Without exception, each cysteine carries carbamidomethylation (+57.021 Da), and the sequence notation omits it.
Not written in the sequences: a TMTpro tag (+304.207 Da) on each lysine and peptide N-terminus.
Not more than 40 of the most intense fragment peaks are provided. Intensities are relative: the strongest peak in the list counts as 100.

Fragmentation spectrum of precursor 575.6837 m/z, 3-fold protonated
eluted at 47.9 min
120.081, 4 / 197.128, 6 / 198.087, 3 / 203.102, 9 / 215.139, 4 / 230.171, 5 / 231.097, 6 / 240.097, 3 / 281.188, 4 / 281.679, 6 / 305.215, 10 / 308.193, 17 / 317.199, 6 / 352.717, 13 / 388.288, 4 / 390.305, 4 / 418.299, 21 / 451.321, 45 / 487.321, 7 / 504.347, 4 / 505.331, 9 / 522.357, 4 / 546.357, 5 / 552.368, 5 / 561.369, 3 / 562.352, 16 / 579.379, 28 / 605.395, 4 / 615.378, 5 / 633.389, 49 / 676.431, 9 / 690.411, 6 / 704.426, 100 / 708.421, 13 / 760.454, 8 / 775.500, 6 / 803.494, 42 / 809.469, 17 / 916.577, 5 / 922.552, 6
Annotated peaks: 451.32 [y1 +K] | 579.38 [y2 +Q] | 708.42 [y3 +E] | 809.47 [y4 +T] | 922.55 [y5 +L] | 418.30 [b1 +L] | 505.33 [b2 +S] | 633.39 [b3 +Q] | 704.43 [b4 +A] | 803.49 [b5 +V] | 916.58 [b6 +L] | 561.37 [y2-H2O] | 562.35 [y2-NH3] | 281.68 [y2-NH3++] | 690.41 [y3-H2O] | 487.32 [b2-H2O] | 615.38 [b3-H2O] | 390.31 [a1] | 605.40 [a3] | 676.43 [a4] | 775.50 [a5] | 197.13 [int LT-H2O] | 203.10 [int TE-CO] | 215.14 [int LT] | 231.10 [int TE] | 305.22 [whole tag]
Candidate: LSQAVLTEQK - confident
Modified residues: only the fixed ones
Chemical formula: C64[13C]14H135N15[15N]4O23
Calculated mass: 1724.0329 Da
Mass error: -2.1 ppm
Cleavages seen: 9 of 9
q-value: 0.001
Protein: Nuclear pore complex protein Nup205 (NUP205, Q92621)
Protein positions: 1346-1355
Taxon: Homo sapiens
Specificity: one end was not made by the enzyme
Order not fixed by the main ion series: none

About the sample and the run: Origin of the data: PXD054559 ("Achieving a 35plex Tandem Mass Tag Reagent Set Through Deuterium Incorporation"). organism=Homo sapiens. Conditions of this sample: material: cells. Proteolytic enzyme: trypsin. Tandem mass spectra were obtained by HCD.